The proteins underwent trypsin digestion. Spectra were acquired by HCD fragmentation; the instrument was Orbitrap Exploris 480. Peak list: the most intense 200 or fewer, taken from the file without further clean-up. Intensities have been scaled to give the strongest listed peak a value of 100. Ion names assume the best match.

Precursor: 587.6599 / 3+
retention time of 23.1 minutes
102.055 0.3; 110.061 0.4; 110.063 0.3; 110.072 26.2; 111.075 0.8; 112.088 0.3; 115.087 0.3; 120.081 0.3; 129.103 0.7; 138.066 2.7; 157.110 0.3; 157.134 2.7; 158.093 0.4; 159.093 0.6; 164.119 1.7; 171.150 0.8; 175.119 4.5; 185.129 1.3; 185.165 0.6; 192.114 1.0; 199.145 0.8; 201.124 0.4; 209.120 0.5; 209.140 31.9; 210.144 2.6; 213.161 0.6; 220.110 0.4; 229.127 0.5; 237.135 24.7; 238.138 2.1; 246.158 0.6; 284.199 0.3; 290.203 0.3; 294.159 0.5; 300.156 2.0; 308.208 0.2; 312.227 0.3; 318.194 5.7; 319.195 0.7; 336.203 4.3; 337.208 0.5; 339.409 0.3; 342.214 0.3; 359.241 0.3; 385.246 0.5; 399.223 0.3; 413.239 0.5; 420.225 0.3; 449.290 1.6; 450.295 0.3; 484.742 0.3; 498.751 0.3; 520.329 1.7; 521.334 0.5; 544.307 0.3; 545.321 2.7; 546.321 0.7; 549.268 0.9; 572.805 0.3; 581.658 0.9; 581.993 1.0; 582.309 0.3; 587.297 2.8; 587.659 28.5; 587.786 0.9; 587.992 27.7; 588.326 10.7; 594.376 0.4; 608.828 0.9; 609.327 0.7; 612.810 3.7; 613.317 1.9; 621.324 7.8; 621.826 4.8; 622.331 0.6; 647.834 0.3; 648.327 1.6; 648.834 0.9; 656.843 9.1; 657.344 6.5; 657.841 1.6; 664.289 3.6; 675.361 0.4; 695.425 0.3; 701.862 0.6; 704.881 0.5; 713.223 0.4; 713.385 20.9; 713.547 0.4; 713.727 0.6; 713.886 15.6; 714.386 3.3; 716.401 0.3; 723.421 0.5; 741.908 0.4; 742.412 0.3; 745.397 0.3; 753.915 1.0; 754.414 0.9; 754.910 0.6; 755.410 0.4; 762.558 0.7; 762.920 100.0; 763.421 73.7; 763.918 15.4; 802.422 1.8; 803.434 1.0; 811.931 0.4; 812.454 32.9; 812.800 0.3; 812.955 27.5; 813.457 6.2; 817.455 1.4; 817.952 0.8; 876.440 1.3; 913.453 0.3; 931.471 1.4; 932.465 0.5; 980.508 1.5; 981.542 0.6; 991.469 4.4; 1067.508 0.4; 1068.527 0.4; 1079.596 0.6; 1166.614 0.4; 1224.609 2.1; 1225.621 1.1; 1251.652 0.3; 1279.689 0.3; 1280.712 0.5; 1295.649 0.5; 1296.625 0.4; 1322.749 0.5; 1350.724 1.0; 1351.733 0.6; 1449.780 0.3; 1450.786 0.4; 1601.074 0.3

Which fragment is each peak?
  175.119 y1
  246.158 y2
  359.241 y3
  545.321 y4
  745.397 y6
  802.422 y7
  931.471 y8
  621.324 y11^2
  656.843 y12^2
  713.385 y13^2
  762.920 y14^2
  812.454 y15^2
  237.135 b2
  336.203 b3
  449.290 b4
  520.329 b5
  544.307 b11^2
  608.828 b12^2
  701.862 b13^2
  157.110 y1-18
  158.093 y1-17
  229.127 y2-17
  342.214 y3-17
  913.453 y8-18
  1224.609 y11-17
  612.810 y11-17^2
  1295.649 y12-17
  647.834 y12-18^2
  648.327 y12-17^2
  753.915 y14-18^2
  318.194 b3-18
  209.140 a2
  308.208 a3
  581.658 p-18^3
  587.659 p^3
  171.150 int VV-28
  185.165 int VL-28
  199.145 int VV
  213.161 int VL
  284.199 int VLA
  312.227 int VVL
  102.055 immonium E
  110.072 immonium H
  112.088 immonium R-17
  159.093 immonium W
  111.075 immonium H M+1
  210.144 a2 M+1
  238.138 b2 M+1
  319.195 b3-18 M+1
  337.208 b3 M+1
  450.295 b4 M+1
  521.334 b5 M+1
  546.321 y4 M+1
  581.993 p-18^3 M+1
  587.992 p^3 M+1
  588.326 p^3 M+2
  609.327 b12^2 M+1
  613.317 y11-17^2 M+1
  621.826 y11^2 M+1
  622.331 y11^2 M+2
  648.834 y12-17^2 M+1
  657.344 y12^2 M+1
  657.841 y12^2 M+2
  713.886 y13^2 M+1
  714.386 y13^2 M+2
  754.414 y14-18^2 M+1
  754.910 y14-18^2 M+2
  755.410 y14-18^2 M+3
  763.421 y14^2 M+1
  763.918 y14^2 M+2
  812.955 y15^2 M+1
  813.457 y15^2 M+2
  1225.621 y11-17 M+1

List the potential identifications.
HVVLAPGREGAEWLAR (very strong)
Probably co-isolated: AIDLVDEASSR/2 at m/z 588.30, with b2 185.129, b3 300.156, b4 413.239, y6 664.289, y8 876.440, y9 991.469